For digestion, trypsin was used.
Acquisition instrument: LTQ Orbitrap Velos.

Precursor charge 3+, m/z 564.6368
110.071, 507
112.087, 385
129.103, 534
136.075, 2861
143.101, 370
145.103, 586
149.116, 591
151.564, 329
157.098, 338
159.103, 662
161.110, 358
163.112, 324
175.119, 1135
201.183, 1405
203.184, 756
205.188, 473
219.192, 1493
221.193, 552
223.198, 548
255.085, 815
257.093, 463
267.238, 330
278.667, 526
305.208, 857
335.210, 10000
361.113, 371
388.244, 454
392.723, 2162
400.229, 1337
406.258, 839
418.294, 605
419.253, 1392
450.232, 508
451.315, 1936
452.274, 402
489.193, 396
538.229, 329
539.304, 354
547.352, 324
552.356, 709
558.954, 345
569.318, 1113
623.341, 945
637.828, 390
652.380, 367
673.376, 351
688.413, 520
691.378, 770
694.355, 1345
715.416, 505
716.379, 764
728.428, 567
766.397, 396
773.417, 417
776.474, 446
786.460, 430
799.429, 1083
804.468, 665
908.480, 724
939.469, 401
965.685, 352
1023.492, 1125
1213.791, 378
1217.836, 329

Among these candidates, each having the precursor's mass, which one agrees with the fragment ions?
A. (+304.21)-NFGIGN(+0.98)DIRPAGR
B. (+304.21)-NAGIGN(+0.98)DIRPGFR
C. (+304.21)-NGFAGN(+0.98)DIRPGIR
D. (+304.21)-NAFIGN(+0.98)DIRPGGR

Selected: A, (+304.21)-NFGIGN(+0.98)DIRPAGR. b and y ions matched: 10 for A, 2 for B, 3 for C and 2 for D.

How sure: 99%
What each peak is:
335.210	y6++
392.723	y7++
419.253	b1
400.229	y4
175.119	y1
1023.492	b7
623.341	b3
908.480	b6
278.667	y5++
450.232	y8++
939.469	y9-NH3
112.087	immonium R-NH3
652.380	y6-NH3
539.304	y5-NH3
558.954	precursor-NH3+++